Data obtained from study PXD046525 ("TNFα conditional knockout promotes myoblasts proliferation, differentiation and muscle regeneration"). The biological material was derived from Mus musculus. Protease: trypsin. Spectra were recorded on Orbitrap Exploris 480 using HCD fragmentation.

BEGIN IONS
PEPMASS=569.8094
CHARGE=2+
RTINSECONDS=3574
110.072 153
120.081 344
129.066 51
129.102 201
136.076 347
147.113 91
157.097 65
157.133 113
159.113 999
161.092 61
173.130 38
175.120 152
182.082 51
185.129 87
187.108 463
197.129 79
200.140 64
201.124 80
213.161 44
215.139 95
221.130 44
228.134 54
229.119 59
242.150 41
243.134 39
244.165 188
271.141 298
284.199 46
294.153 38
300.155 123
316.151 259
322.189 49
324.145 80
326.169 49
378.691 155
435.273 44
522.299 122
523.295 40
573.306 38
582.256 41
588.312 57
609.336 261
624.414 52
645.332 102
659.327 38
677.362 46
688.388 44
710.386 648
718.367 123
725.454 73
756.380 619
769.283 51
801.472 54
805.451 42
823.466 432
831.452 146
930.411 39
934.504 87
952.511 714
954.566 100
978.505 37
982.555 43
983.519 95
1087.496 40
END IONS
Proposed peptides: {"SVELTSSLFR": "99%"}
Theoretical neutral mass: 1137.6030 Da | Mass error: +1.1 ppm | Explained intensity: 54% | Bonds covered: 8 of 9 | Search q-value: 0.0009 | Protein's organism: Mus musculus | Termini: one end was not made by the enzyme | Stretches of unproven order: S1-V2
Ions assigned:
mz,ion
120.081,immonium F
159.113,a2
173.130,internal SL-CO
175.120,y1
187.108,b2
197.129,internal LT-H2O
201.124,internal SL
215.139,internal LT
229.119,internal VE
243.134,internal EL
316.151,b3
322.189,y2
435.273,y3
522.299,y4
609.336,y5
710.386,y6
805.451,y7-H2O
823.466,y7
934.504,y8-H2O
952.511,y8